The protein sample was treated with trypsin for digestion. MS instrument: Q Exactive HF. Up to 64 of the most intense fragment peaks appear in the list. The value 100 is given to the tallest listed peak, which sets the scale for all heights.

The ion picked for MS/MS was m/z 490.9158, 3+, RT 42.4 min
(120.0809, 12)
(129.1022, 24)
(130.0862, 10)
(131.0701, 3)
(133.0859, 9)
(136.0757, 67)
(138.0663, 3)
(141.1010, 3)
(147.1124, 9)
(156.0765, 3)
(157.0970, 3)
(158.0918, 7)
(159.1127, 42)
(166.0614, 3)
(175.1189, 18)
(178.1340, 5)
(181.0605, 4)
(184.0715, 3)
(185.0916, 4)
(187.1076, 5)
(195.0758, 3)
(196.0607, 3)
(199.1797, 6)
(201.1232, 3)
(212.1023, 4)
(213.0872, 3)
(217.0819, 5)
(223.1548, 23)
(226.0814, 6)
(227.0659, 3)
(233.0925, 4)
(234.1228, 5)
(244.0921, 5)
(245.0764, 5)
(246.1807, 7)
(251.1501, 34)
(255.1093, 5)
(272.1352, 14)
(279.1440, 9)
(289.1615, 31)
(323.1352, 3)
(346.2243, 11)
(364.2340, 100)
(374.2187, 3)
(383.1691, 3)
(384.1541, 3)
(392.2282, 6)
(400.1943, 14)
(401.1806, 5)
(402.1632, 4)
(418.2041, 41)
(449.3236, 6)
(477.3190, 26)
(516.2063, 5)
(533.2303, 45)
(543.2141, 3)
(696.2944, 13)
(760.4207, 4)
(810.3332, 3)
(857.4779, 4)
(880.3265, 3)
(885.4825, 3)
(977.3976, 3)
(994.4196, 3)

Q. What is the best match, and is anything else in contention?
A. IIHIPSNYDENR
Confidence: probable
Lower-ranked matches: n/a

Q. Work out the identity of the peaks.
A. 136.08: Y immonium | 157.10: int(PS-CO) | 158.09: y1-NH3 | 175.12: y1 | 185.09: int(PS) | 199.18: a2 | 217.08: int(DE-CO) | 223.15: int(IH-CO) | 226.08: int(EN-H2O) | 227.07: int(DE-H2O) | 244.09: int(EN) | 245.08: int(DE) | 251.15: int(IH) | 272.14: y2-NH3 | 289.16: y2 | 346.22: b3-H2O | 364.23: b3 | 400.19: y3-H2O | 401.18: y3-NH3 | 418.20: y3 | 449.32: a4 | 477.32: b4 | 516.21: y4-NH3 | 533.23: y4 | 696.29: y5 | 810.33: y6 | 977.40: y8-NH3 | 994.42: y8

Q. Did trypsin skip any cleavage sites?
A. Zero.

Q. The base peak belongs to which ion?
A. m/z: 364.2340 | Ion: b3 | Description: the first 3 residues (IIH), charge 1+